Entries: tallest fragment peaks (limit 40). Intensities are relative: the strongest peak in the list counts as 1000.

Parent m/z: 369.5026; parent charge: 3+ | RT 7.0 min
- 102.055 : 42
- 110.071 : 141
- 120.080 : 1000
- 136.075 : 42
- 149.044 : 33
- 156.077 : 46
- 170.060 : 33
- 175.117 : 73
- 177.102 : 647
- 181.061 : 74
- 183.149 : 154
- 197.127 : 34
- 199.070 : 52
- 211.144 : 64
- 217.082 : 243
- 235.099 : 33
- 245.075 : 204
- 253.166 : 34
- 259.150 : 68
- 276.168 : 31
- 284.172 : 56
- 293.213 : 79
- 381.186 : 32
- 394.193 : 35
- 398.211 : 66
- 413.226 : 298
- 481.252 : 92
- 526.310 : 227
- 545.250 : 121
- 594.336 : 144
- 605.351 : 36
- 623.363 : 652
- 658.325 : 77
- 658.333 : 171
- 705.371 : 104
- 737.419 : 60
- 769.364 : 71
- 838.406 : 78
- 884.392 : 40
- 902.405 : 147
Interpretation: GFDELM[+15.9949]NHK
Chance of being right: 99%
Formula: C47H71N13O16S
Theoretical neutral mass: 1105.4862 Da
Share of listed intensity explained: 59%
Bonds covered: 6 of 8
Measured neutral mass: 1105.486 Da
Order not fixed by the main ion series: G1-F2, H8-K9
Explained peaks: Imm-E = 102.06 | Imm-H = 110.07 | Imm-F = 120.08 | a2 = 177.10 | int(DE-CO) = 217.08 | int(DE) = 245.08 | y2 = 284.17 | y3-NH3 = 381.19 | y6++ = 394.19 | y3 = 398.21 | y4-CH4SO = 481.25 | y4 = 545.25 | y5-CH4SO = 594.34 | y5 = 658.33 | y6-H2O = 769.36 | y7-CH4SO = 838.41 | y7-H2O = 884.39 | y7 = 902.41

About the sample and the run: The proteins underwent trypsin digestion.